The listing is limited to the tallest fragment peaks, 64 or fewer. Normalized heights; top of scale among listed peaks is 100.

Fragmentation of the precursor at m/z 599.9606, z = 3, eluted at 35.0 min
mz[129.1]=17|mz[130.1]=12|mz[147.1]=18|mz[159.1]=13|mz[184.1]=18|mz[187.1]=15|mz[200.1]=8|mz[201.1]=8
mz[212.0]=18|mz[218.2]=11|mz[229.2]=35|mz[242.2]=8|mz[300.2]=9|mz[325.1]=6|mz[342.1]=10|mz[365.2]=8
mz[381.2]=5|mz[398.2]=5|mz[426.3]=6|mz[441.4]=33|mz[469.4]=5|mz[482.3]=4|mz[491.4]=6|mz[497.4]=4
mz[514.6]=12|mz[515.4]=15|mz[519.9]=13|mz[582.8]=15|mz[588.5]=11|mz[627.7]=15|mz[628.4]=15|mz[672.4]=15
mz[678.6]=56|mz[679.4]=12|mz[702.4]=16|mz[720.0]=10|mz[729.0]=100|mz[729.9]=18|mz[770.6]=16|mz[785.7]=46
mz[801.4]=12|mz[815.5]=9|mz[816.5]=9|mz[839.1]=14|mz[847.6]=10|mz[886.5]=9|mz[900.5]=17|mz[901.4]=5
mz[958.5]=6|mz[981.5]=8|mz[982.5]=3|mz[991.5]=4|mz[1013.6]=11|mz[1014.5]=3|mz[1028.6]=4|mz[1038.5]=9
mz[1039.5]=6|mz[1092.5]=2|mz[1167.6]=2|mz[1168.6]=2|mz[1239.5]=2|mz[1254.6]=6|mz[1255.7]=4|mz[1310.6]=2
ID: NNLTTSEGPKDFEFAK
Conf.: almost certain, 99%
Formula: C79H120N20O28
Calculated monoisotopic mass: 1796.8581 Da
Cleavages seen: 10 of 15
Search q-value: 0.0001
Organism: Mus musculus
Annotation:
y13^2	729.0
y12^2	678.6
y14^2	785.7
b2	229.2
y1	147.1
b2-NH3	212.0
y1-H2O	129.1
y11^2	627.7
y9^2	519.9
y2	218.2
y13-H2O^2	720.0
b3	342.1
y9	1038.5
y8	981.5
y3	365.2
y2-H2O	200.1
b3-NH3	325.1
y9 isotope	1039.5
y8^2	491.4
y11	1254.6
b4-NH3	426.3
y11 isotope	1255.7
y8-H2O^2	482.3
y8 isotope	982.5
y10	1167.6
y10 isotope	1168.6

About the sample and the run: The biological material was derived from Mus musculus. Recorded for this sample: strain: TX1072 female embryonic stem cell line or derived clone; material: embryonic stem cell nuclear extract; extract: anti-FLAG immunoprecipitation, on-bead digest. Digested with trypsin. The mass spectrometer used was Orbitrap Fusion, with HCD as the fragmentation method. Fragment m/z values are accurate only to about 0.5.